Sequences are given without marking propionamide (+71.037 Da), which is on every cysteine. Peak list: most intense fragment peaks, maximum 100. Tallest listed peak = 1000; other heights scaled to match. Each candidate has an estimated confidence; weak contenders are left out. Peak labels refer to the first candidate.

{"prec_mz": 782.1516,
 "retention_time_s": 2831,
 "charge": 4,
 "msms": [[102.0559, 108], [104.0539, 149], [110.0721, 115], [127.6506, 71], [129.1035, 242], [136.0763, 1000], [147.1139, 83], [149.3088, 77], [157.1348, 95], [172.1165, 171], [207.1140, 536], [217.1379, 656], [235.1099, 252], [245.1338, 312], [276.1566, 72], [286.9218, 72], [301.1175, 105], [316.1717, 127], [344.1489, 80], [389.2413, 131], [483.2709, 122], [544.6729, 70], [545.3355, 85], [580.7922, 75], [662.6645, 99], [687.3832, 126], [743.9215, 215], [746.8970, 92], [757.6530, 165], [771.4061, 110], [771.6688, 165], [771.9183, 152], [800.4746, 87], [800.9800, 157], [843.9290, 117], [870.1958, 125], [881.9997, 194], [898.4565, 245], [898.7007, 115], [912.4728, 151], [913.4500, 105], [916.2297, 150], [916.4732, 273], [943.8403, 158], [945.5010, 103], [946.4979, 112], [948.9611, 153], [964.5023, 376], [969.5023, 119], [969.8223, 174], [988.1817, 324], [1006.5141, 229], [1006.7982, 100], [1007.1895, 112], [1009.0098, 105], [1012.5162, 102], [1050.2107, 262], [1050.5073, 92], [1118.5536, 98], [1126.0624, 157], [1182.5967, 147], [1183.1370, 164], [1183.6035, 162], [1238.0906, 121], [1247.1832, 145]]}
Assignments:
| m/z | ion |
|---|---|
| 147.11 | y1+ +K |
| 276.16 | y2+ +E |
| 389.24 | y3+ +I |
| 545.34 | y5+ +GV |
| 687.38 | y12++ |
| 743.92 | y13++ +I |
| 800.47 | y14++ +L |
| 882.00 | y15++ +Y |
| 1126.06 | y19++ |
| 1182.60 | y20++ +I |
| 945.50 | y24+++ |
| 964.50 | y25+++ +G |
| 988.18 | y26+++ +A |
| 235.11 | b2+ +YA |
| 129.10 | y1-H2O+ |
| 207.11 | a2+ |
| 301.12 | int. GNE |
| 344.15 | int. IDD |
| 102.06 | immonium E |
| 104.05 | immonium M |
| 136.08 | immonium Y |
| 800.98 | y14++ 13C |
Proposed peptide: YAGNEVKIDDEEYLIMREADILGVIEK
Posterior probability: 0.99
Runners-up: none
Mods: none | Chemical formula: C138H221N33O47S | Observed mass: 3124.577 Da

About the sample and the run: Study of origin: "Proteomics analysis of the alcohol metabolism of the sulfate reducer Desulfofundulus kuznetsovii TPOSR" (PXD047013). Sample species: Desulfofundulus sp. TPOSR. Recorded for this sample: strain: TPOSR (DSM 110707); genome: GCF_011393055.1; material: cells; treatment: lactate (20 mM) as electron donor; time: mid-exponential phase. The enzyme used for digestion was trypsin. Acquisition: HCD on Orbitrap Exploris 480.